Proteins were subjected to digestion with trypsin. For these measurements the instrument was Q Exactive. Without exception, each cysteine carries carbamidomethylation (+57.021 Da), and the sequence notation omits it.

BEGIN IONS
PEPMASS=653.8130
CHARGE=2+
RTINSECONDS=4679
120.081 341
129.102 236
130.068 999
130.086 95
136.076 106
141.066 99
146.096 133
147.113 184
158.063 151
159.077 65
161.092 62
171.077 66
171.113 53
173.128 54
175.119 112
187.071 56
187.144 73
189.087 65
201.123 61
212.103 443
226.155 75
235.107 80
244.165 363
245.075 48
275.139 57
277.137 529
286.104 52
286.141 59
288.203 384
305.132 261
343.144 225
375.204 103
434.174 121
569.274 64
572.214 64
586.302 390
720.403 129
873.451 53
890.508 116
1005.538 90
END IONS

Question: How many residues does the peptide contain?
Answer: Peptide length = 11 residues.

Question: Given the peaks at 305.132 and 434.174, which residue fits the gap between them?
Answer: Gap: 129.042 | Match: glutamate (E) | Residue mass: 129.043

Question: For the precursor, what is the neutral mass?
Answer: A neutral mass of 1305.611 Da follows from (m/z − 1.00728) × 2.

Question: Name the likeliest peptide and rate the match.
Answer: [+26.0157]-MFESSIPNMPK
Confidence: 0.90
Alternatives: none close

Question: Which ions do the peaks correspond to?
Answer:
  120.081 Imm-F
  129.102 y1-H2O
  130.068 a1
  130.086 y1-NH3
  147.113 y1
  158.063 b1
  173.128 int. SI-CO
  201.123 int. SI
  212.103 int. PN
  226.155 y2-H2O
  244.165 y2
  277.137 a2
  305.132 b2
  343.144 int. PNM
  375.204 y3
  434.174 b3
  569.274 y5-NH3
  586.302 y5
  873.451 y8

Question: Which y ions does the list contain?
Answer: y1, y2, y3, y5 and y8.